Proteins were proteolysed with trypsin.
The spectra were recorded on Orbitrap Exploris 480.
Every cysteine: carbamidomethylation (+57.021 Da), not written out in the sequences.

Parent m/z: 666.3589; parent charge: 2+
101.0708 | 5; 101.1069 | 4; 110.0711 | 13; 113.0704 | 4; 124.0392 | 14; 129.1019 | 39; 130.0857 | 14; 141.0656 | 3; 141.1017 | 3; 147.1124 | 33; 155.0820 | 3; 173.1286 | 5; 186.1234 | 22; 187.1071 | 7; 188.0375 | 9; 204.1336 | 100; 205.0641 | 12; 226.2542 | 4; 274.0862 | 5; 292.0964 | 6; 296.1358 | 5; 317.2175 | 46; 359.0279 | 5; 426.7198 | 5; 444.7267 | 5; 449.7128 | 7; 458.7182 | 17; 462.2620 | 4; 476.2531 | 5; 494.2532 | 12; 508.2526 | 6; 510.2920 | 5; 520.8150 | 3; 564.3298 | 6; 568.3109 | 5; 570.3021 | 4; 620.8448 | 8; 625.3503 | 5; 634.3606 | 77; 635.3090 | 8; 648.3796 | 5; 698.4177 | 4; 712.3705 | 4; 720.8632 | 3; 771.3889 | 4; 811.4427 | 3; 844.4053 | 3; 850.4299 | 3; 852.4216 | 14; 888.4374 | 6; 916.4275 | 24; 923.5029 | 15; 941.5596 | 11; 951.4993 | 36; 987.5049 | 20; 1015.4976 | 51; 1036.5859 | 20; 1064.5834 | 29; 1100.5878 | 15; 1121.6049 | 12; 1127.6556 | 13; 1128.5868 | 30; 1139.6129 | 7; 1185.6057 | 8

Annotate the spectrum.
{"y1": 147.1124, "y2": 204.1336, "y3": 317.2175, "y7": 698.4177, "y9": 941.5596, "y10 2+": 520.8150, "y11": 1127.6556, "y11 2+": 564.3298, "b2": 205.0641, "b3": 292.0964, "b9": 916.4275, "b9 2+": 458.7182, "b10": 1015.4976, "b10 2+": 508.2526, "b11": 1128.5868, "b12": 1185.6057, "y1-H2O": 129.1019, "y1-NH3": 130.0857, "y2-H2O": 186.1234, "y2-NH3": 187.1071, "b2-CH4SO": 141.0656, "b3-H2O": 274.0862, "b6-CH4SO": 570.3021, "b9-H2O 2+": 449.7128, "b10-CH4SO": 951.4993, "b11-CH4SO": 1064.5834, "b12-CH4SO": 1121.6049, "a9": 888.4374, "a10": 987.5049, "a11": 1100.5878, "prec-CH4SO 2+": 634.3606, "immonium K": 101.1069}

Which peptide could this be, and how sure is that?
GM[Oxidation]SVSRPNAVIGK
Conf.: near certain